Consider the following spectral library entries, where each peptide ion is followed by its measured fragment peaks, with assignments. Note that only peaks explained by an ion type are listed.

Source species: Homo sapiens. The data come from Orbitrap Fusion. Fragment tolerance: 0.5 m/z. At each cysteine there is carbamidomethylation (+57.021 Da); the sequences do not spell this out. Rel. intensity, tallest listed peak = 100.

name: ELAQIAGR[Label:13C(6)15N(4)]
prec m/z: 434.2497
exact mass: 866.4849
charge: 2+
MZ,Int.,ion
215.1,100,a2
625.3,100,y6
313.2,100,y3
426.3,92,y4
185.1,71,y1
537.3,52,b5-H2O or y5-NH3
554.3,44,y5
242.1,41,y2
296.1,29,b3-H2O or y3-NH3
167.1,28,y1-H2O
224.2,25,y2-H2O
243.1,21,b2
295.2,21,y3-H2O
$$$$
Match confidence: 99%

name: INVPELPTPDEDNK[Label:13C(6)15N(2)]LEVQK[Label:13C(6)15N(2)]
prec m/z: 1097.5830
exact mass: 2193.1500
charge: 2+
MZ,Int.,ion
1528.7,100,y13
228.1,96,b2
1529.6,87,y13+i
934.7,78,y16²⁺
765.0,50,y13²⁺
1330.6,48,y11
666.4,36,b6
821.5,35,y14²⁺
1331.6,34,y11+i
327.1,30,b3
407.3,29,b4-NH3
266.1,24,y2-NH3
1020.7,24,b18²⁺
984.2,22,y17²⁺
1088.7,22,p-H2O²⁺
638.4,20,a6
1118.5,20,y9
874.5,19,y7
956.5,16,b17²⁺
211.1,16,b2-NH3
1641.7,16,y14
553.3,15,b5
925.6,15,y16-H2O²⁺
$$$$
Match confidence: 99%

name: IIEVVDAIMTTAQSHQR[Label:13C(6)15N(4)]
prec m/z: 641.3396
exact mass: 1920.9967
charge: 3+
MZ,Int.,ion
1069.5,100,y9
199.1,92,a2
938.4,66,y8
1070.4,45,y9+i
227.2,39,b2
837.4,34,y7
1182.5,28,y10
939.4,26,y8+i
736.3,23,y6
1368.6,20,y12
537.2,17,y4
356.2,16,b3
665.3,16,y5
185.1,15,y1
313.3,14,y2
1183.5,13,y10+i
838.4,13,y7+i
1253.5,12,y11
535.4,11,y9²⁺
1369.5,11,y12+i
737.3,10,y6+i
1254.5,9,y11+i
450.1,9,y3
666.3,6,y5+i
734.6,6,y13²⁺
920.4,6,y8-H2O
357.2,6,b3+i
$$$$
Match confidence: 99%

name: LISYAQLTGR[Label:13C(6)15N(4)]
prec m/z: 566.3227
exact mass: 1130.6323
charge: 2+
MZ,Int.,ion
905.4,100,y8
199.2,60,a2
906.5,48,y8+i
655.4,23,y6
227.1,20,b2
242.1,15,y2
818.4,15,y7
584.3,12,y5
136.1,10,Imm-Y
185.2,10,y1
325.2,8,y3-H2O
456.3,7,y4
343.2,6,y3
1018.4,6,y9
819.3,6,y7+i
314.2,6,b3
459.2,6,b4-H2O
296.2,5,b3-H2O
$$$$
Match confidence: 99%

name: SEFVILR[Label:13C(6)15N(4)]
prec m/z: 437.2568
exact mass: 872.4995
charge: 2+
MZ,Int.,ion
657.4,100,y5
120.1,87,Imm-F
189.1,83,a2
185.1,63,y1
411.3,57,y3
510.3,56,y4
217.1,54,b2
658.4,30,y5+i
280.2,24,y2-H2O
298.2,19,y2
199.1,14,b2-H2O
511.3,12,y4+i
393.2,10,y3-H2O
167.1,10,y1-H2O
412.2,9,y3+i
364.1,8,b3
576.2,7,b5
493.2,6,y4-NH3
768.4,5,y6-H2O
639.4,4,y5-H2O
$$$$
Match confidence: 99%

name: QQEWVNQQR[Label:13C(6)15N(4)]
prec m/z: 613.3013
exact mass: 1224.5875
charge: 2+
MZ,Int.,ion
555.3,100,y4
604.5,81,p-H2O²⁺
654.3,80,y5
969.4,65,y7
840.4,64,y6
240.1,54,b2-NH3
159.0,44,Imm-W
239.1,37,b2-H2O
970.4,35,y7+i
556.2,35,y4+i
841.4,34,y6+i
185.1,33,y1
655.3,28,y5+i
369.1,27,b3-NH3
441.2,21,y3
538.3,21,y4-NH3
951.4,21,y7-H2O
368.1,18,b3-H2O
313.1,15,y2
637.3,12,y5-NH3
257.1,10,b2
167.0,9,y1-H2O
653.3,9,b5-H2O
$$$$
Match confidence: 99%